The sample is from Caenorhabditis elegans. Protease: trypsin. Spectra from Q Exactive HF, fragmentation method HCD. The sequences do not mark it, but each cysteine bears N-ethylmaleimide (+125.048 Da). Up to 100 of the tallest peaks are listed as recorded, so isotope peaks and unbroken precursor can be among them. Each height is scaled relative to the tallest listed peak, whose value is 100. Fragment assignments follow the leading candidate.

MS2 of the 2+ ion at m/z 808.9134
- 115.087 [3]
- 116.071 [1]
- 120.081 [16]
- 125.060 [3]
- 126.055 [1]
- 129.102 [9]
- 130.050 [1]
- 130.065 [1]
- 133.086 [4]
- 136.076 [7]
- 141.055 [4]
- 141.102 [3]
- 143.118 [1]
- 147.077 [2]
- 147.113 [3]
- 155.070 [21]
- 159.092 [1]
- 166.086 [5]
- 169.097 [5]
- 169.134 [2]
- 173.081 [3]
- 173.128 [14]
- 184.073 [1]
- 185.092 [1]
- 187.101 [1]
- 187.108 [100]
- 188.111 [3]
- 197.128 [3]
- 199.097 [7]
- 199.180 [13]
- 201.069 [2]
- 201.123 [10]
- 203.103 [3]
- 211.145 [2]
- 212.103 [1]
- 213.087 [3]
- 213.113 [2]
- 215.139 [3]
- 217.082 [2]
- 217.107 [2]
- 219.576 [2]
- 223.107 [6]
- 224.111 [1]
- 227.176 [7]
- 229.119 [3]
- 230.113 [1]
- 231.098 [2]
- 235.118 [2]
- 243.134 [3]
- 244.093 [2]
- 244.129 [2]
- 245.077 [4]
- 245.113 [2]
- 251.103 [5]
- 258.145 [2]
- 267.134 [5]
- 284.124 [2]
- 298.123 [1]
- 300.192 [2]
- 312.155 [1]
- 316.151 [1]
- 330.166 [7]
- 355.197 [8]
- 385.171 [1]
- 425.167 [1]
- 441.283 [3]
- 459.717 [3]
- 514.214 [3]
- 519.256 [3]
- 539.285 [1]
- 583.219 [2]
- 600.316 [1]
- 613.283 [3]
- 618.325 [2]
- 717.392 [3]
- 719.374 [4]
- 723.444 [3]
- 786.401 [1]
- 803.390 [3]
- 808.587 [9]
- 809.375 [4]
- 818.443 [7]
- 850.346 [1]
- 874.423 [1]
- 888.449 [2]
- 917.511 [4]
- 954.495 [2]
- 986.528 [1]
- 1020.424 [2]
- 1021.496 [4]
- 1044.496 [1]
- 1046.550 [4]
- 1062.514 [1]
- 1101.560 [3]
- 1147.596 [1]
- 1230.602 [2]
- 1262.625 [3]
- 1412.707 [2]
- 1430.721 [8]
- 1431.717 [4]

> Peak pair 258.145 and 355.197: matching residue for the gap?
Delta = 97.052; match: proline (P) (residue mass 97.053).

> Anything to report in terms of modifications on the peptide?
Yes: a diglycine remnant of ubiquitin on K5.

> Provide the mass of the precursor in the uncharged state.
First m/z − 1.00728, then × 2: 1615.812 Da.

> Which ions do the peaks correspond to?
* 120.081 = imm(F)
* 169.097 = y(2)-H2O
* 173.128 = a(2)
* 185.092 = int. DP-CO
* 187.108 = y(2)
* 188.111 = y(2) isotope
* 201.123 = b(2)
* 203.103 = int. ET-CO
* 213.087 = int. DP
* 217.082 = int. TD
* 229.119 = int. VE
* 231.098 = int. ET
* 258.145 = y(3)
* 284.124 = int. DPA
* 312.155 = b(3)-H2O
* 330.166 = b(3)
* 355.197 = y(4)
* 385.171 = int. TDPA
* 441.283 = int. K(+114.04)VV
* 519.256 = int. EFK(+114.04)
* 618.325 = int. VEFK(+114.04)
* 719.374 = b(5)
* 818.443 = b(6)
* 917.511 = b(7)
* 1046.550 = b(8)
* 1147.596 = b(9)
* 1262.625 = b(10)
* 1412.707 = b(12)-H2O
* 1430.721 = b(12)
* 1431.717 = b(12) isotope

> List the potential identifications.
TVEFK(+114.04)VVETDPAPA
ID confidence: 0.99
Other contenders: nothing close

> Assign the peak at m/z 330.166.
The signal at m/z 330.166 is annotated b(3): the first 3 residues (TVE), charge 1+.

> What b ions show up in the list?
b2, b3, b5, b6, b7, b8, b9, b10 and b12.